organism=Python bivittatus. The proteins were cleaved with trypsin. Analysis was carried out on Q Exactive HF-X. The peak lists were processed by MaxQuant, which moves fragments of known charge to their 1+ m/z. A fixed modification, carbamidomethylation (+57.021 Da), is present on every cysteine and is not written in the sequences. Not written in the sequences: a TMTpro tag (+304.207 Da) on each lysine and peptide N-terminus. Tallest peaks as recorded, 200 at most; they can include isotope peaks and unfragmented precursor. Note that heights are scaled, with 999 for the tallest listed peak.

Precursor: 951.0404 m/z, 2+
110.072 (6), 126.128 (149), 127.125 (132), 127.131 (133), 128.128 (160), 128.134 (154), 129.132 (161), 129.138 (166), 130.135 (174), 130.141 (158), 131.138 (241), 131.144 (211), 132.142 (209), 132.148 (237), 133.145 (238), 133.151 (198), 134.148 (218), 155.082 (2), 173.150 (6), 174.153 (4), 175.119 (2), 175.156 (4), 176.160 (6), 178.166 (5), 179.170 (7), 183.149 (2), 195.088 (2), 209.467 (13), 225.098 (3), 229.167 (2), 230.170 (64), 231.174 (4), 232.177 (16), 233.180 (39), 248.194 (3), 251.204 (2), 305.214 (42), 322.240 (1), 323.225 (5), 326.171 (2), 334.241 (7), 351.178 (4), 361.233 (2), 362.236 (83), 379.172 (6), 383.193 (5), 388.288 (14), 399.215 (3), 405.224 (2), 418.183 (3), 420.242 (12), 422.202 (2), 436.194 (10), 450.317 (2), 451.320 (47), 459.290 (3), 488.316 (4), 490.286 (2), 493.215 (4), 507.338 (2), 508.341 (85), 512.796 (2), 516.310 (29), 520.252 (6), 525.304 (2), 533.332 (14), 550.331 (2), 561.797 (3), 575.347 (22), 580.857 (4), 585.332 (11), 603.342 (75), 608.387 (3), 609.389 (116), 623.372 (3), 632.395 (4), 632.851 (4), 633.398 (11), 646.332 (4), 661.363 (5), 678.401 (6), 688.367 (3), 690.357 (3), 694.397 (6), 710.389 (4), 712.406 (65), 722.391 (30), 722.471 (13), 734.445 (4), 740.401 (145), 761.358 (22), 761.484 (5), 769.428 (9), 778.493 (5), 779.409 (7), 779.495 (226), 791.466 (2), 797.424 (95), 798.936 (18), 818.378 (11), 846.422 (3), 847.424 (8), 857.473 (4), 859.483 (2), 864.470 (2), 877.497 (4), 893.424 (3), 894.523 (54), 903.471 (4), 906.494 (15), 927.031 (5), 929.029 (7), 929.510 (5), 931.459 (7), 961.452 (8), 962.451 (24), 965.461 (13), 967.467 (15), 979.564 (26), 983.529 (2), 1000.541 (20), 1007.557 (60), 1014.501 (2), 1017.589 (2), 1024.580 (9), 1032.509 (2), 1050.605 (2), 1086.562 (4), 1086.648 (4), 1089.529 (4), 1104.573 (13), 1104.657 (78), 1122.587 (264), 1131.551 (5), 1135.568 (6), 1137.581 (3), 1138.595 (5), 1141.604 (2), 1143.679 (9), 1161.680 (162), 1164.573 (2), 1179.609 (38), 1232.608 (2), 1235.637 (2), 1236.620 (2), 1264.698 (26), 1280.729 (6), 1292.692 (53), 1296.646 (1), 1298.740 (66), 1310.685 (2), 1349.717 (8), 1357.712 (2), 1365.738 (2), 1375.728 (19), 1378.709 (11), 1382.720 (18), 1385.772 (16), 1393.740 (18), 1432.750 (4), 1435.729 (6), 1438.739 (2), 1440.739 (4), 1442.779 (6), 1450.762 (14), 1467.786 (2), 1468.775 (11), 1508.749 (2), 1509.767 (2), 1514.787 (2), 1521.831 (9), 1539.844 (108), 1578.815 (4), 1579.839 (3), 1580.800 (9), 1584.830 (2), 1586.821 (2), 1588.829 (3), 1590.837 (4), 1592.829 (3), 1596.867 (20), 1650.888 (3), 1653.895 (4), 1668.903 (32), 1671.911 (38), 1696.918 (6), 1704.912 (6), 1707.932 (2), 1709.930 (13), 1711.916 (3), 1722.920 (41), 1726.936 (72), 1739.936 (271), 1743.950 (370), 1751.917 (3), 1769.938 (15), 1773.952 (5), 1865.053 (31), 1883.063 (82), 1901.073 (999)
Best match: GPGSHGPIDGITGK, probability 99%
Modified residues: only the fixed ones
Calculated mass: 1900.0664 Da
Error: -0.1 ppm
Share of listed intensity explained: 78%
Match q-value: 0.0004
Source protein: OCIA domain-containing protein 1 (OCIAD1, A0A9F2RF99)
Position in protein: 9-22
Organism: Python bivittatus
Observed mass: 1900.066 Da
Residues the ladder does not order: P7-I8
Peaks accounted for: 110.072 imm(H), 126.128 reporter ion, 127.125 reporter ion, 127.131 reporter ion, 128.128 reporter ion, 128.134 reporter ion, 129.132 reporter ion, 129.138 reporter ion, 130.135 reporter ion, 130.141 reporter ion, 131.138 reporter ion, 131.144 reporter ion, 132.142 reporter ion, 132.148 reporter ion, 133.145 reporter ion, 133.151 reporter ion, 134.148 reporter ion, 155.082 int. PG, 195.088 int. HG, 225.098 int. SH, 305.214 whole tag, 326.171 int. PID, 334.241 a1+, 362.236 b1+, 379.172 int. PGSH, 383.193 int. GPID, 405.224 int. HGPI, 436.194 int. PGSHG, 451.320 y1+, 459.290 b2+, 488.316 a3+, 508.341 y2+, 516.310 b3+, 561.797 b9++, 575.347 a4+, 585.332 b4-H2O+, 603.342 b4+, 609.389 y3+, 688.367 b12-H2O++, 712.406 a5+, 722.391 b5-H2O+, 722.471 y4+, 740.401 b5+, 761.484 y5-H2O+, 769.428 a6+, 779.409 b6-H2O+, 779.495 y5+, 797.424 b6+, 877.497 y6-NH3+, 894.523 y6+, 979.564 a8+, 1007.557 b8+, 1086.648 y8-H2O+, 1104.573 b9-H2O+, 1104.657 y8+, 1122.587 b9+, 1143.679 y9-H2O+, 1161.680 y9+, 1179.609 b10+, 1264.698 a11+, 1280.729 y10-H2O+, 1292.692 b11+, 1298.740 y10+, 1365.738 a12+, 1375.728 b12-H2O+, 1385.772 y11+, 1393.740 b12+, 1432.750 b13-H2O+, 1450.762 b13+, 1521.831 y13-H2O+, 1539.844 y13+, 1901.073 prec+